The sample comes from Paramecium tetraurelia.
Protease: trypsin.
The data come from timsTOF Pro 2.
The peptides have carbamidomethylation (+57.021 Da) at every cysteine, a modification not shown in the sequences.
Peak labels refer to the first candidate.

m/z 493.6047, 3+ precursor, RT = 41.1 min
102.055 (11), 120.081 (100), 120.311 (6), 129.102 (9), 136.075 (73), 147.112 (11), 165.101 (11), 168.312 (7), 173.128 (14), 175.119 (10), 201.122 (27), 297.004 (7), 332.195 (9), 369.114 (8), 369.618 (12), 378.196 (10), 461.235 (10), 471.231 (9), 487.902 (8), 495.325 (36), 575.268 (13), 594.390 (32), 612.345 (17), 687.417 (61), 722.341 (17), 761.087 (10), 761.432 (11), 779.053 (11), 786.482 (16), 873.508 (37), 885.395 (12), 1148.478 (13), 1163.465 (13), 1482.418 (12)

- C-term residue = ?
  K = lysine.

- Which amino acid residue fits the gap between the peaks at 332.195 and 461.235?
  They sit 129.040 apart, and that matches glutamate (E) (residue mass 129.043).

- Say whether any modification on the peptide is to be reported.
  No.

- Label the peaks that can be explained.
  {"102.055": "Imm-E", "120.081": "Imm-F", "129.102": "y1-H2O", "136.075": "Imm-Y", "147.112": "y1", "201.122": "y2-NH3", "332.195": "y3", "461.235": "y4", "495.325": "b5", "575.268": "y5", "594.390": "b6", "722.341": "y6", "885.395": "y7"}

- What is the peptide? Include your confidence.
  KGPLVVYFNENAK (very strong, 99%)

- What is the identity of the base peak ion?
  At m/z 120.081 the ion is Imm-F, which denotes the immonium ion of phenylalanine.

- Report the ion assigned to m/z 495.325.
  Peak m/z 495.325 -> b5: the first 5 residues (KGPLV), charge 1+.

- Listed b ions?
  b5 and b6.

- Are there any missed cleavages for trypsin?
  Missed after K1; count 1.